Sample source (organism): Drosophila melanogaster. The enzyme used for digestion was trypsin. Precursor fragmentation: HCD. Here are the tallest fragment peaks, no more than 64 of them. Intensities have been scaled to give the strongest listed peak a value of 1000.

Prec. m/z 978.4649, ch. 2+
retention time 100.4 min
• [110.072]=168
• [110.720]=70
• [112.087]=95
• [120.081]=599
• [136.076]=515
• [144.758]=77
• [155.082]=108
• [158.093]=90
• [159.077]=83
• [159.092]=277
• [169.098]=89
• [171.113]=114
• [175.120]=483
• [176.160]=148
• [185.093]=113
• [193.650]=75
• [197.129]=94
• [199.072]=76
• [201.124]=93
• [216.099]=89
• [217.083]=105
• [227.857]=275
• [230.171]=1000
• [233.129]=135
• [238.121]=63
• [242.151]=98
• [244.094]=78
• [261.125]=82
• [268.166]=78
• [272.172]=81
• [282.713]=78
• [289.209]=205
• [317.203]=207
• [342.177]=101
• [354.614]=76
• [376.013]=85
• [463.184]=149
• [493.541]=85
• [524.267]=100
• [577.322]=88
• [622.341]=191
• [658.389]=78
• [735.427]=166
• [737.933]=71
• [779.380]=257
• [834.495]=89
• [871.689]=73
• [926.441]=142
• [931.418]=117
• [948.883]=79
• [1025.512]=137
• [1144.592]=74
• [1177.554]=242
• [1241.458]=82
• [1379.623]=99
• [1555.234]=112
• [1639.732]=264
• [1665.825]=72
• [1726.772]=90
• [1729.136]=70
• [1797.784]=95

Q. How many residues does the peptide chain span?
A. Number of residues: 14.

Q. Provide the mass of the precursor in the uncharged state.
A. 1954.915 Da, which is the difference m/z − 1.00728 multiplied by 2.

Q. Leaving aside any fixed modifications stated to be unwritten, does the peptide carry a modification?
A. Yes, this peptide has a TMT 6/10/11-plex tag on the N-terminus.

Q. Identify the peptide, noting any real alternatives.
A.
#1 [TMT6plex]-SPYSDFVFMEAMFR, probability 0.99

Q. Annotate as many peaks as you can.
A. intact tag (230.171); immonium F (120.081); immonium Y (136.076); y1 (175.120); y13 (1639.732); b5 (779.380); y9 (1177.554); b1 (317.203); a1 (289.209); internal PYSD (463.184); b6 (926.441); b7 (1025.512); y7 (931.418); y4 (524.267); y11 (1379.623); immonium R-NH3 (112.087); y1-NH3 (158.093); b3 (577.322)

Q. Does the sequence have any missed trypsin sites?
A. Zero missed sites.

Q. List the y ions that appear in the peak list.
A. y1, y4, y7, y9, y11 and y13.